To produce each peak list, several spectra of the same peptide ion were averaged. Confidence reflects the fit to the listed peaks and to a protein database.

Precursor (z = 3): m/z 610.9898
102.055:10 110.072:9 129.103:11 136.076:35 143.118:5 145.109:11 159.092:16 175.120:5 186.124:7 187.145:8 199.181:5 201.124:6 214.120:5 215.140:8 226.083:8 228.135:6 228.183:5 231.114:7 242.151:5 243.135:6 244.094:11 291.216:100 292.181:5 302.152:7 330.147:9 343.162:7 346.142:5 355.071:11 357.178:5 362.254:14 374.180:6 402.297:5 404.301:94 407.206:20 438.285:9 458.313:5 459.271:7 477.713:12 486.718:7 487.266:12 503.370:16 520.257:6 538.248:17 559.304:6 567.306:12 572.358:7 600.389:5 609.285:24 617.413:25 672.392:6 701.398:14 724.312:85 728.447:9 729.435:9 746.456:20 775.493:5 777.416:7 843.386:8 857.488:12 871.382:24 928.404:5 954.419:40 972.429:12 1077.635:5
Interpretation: [+144.1021]-FDMADFTIENVLK[+144.1021]
Probability: 99%
Mods: an iTRAQ 4-plex tag on the N-terminus and an iTRAQ 4-plex tag on K13
Chemical formula: C78[13C]6H131N17[15N]2O24S
Calculated mass: 1829.9477 Da
Residues the ladder does not order: none
Ions assigned: y1 +K[+144.1021] at 291.216 | y2 +L at 404.301 | y3 +V at 503.370 | y4 +N at 617.413 | y5 +E at 746.456 | b1 +[+144.1021]-F at 292.181 | b2 +D at 407.206 | b3 +M at 538.248 | b4 +A at 609.285 | b5 +D at 724.312 | b6 +F at 871.382 | b7 +T at 972.429 | y4-NH3 at 600.389 | y5-H2O at 728.447 | y5-NH3 at 729.435 | b7-H2O at 954.419 | a6 at 843.386 | internal NV-CO at 186.124 | internal TI-CO at 187.145 | internal NV at 214.120 | internal TI at 215.140 | internal EN-H2O at 226.083 | internal IE at 243.135 | internal EN at 244.094 | internal ENV at 343.162 | internal IEN at 357.178 | Imm-E at 102.055 | intact tag at 145.109

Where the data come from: organism=Plasmodium falciparum. The fragments were produced by HCD.